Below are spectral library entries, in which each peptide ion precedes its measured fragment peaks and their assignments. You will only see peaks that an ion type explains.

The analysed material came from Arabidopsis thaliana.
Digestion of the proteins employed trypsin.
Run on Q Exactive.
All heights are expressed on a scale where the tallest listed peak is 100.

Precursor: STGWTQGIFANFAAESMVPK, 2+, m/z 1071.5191
147.1127:7 (y1)
159.0909:24 (immonium W)
226.1547:7 (y2-H2O)
228.0969:5 (b3-H2O)
230.1131:8 (TQ internal)
244.1651:50 (y2)
287.1335:6 (TQG internal)
299.1704:5 (QGI internal)
343.2323:8 (y3)
345.1538:6 (TGW internal)
400.2172:4 (TQGI internal)
432.1863:9 (b4)
515.2236:9 (b5-H2O)
533.2356:12 (b5)
561.3080:16 (y5)
643.2836:7 (b6-H2O)
661.2932:6 (b6)
690.3424:11 (y6)
700.2991:7 (b7-H2O)
718.3134:9 (b7)
761.3820:12 (y7)
805.3998:4 (y15^2)
813.3867:11 (b8-H2O)
831.3941:9 (b8)
832.4155:21 (y8)
960.4529:4 (b9-H2O)
978.4648:4 (b9)
979.4929:15 (y9)
1031.4940:4 (b10-H2O)
1049.4962:6 (b10)
1062.5122:9 (precursor-H2O^2)
1093.5319:24 (y10)
1164.5684:38 (y11)
1311.6357:100 (y12)
1424.7236:19 (y13)
1481.7396:67 (y14)
1592.7722:9 (y15-NH3)
1609.8015:29 (y15)
1710.8466:35 (y16)
Estimated confidence: 99%

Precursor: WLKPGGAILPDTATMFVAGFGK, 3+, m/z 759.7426
147.1129:9 (y1)
159.0919:21 (immonium W)
204.1345:21 (y2)
213.0877:29 (PD internal)
228.1346:7 (VAG internal)
272.1764:19 (a2)
283.1391:20 (PGGA internal)
296.1241:14 (PDT-H2O internal)
300.1709:14 (b2)
314.1340:19 (PDT internal)
351.2029:12 (y3)
385.1699:7 (PDTA internal)
396.2246:25 (PGGAI internal)
408.2242:28 (y4)
411.2360:15 (b3-NH3)
412.2465:8 (b8^2)
479.2600:37 (y5)
509.3109:24 (PGGAIL internal)
578.3299:28 (y6)
662.3203:24 (y13-H2O^2)
671.3282:35 (y13^2)
710.3985:39 (b7)
725.3986:47 (y7)
823.4827:81 (b8)
856.4391:39 (y8)
936.5685:61 (b9)
957.4828:51 (y9)
1129.5732:26 (y11)
1226.5833:9 (y12-H2O)
1244.5931:26 (y12)
1323.6404:19 (y13-H2O)
1341.6501:100 (y13)
Estimated confidence: 99%

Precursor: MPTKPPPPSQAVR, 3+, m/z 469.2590
167.1190:4 (PP-CO internal)
171.1130:9 (AV internal)
175.1188:10 (y1)
181.0971:6 (PT-H2O internal)
195.1129:10 (PP internal)
199.1080:11 (PT internal)
201.1056:5 (a2)
229.0997:5 (b2)
230.1500:7 (TK internal)
278.1515:5 (b5^2)
317.6734:5 (b6-H2O^2)
326.6763:18 (b6^2)
327.2045:9 (PTK internal)
329.1909:4 (y6^2)
345.2234:11 (y3)
377.7148:26 (y7^2)
425.5774:61 (y12^3)
426.2363:21 (y8^2)
465.7565:9 (y9-H2O^2)
474.7656:95 (y9^2)
521.3073:5 (PTKPP internal)
538.8148:7 (y10^2)
560.3140:28 (y5)
618.3629:5 (PTKPPP internal)
637.8632:10 (y12^2)
652.3533:5 (b6)
657.3687:100 (y6)
754.4162:47 (y7)
851.4698:33 (y8)
948.5281:76 (y9)
Estimated confidence: 99%